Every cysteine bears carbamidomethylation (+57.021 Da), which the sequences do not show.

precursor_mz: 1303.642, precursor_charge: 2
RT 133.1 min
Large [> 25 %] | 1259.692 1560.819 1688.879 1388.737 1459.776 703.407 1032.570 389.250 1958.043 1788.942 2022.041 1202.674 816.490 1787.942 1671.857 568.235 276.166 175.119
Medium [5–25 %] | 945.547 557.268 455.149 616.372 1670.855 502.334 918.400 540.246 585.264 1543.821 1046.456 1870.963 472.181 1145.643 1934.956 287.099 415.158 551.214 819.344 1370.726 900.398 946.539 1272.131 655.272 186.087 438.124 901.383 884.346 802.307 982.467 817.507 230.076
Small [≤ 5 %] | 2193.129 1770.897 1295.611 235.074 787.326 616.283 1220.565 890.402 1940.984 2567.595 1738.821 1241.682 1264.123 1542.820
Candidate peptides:
  NANDGISM(ox)VQTAEGGLSEISNILTR, 0.99
Chemical formula: C106H180N32O42S; Theoretical neutral mass: 2605.2654 Da; Bonds covered: 22 of 24; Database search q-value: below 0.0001; Neutral mass: 2605.269 Da; Stretches of unproven order: N1-A2, N3-D4
Interpreted peaks: 175.119 y1, 276.166 y2, 389.250 y3, 502.334 y4, 616.372 y5, 703.407 y6, 816.490 y7, 945.547 y8, 1032.570 y9, 1145.643 y10, 1202.674 y11, 1259.692 y12, 1388.737 y13, 1459.776 y14, 1560.819 y15, 1688.879 y16, 1787.942 y17, 1934.956 y18, 2022.041 y19, 186.087 b2, 415.158 b4, 472.181 b5, 585.264 b6, 918.400 b9, 1046.456 b10, 1241.682 y12-H2O, 1370.726 y13-H2O, 1542.820 y15-H2O, 1670.855 y16-H2O, 1671.857 y16-NH3, 1770.897 y17-NH3, 455.149 b5-NH3, 568.235 b6-NH3, 655.272 b7-NH3, 802.307 b8-NH3, 900.398 b9-H2O, 901.383 b9-NH3, 557.268 a6, 890.402 a9, 230.076 int. ND, 235.074 int. SM(ox), 287.099 int. NDG, 1788.942 y17 13C

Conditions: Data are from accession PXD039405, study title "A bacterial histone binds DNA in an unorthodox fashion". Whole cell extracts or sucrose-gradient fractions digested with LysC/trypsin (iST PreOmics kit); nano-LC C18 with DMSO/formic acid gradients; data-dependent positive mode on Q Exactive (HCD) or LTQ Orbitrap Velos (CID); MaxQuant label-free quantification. Sample details: organism: Bdellovibrio bacteriovorus; material: cells; extract: whole cell extract; method: Q Exactive, HCD, 120 min gradient. Enzyme used for proteolysis: trypsin. Dissociation method: HCD.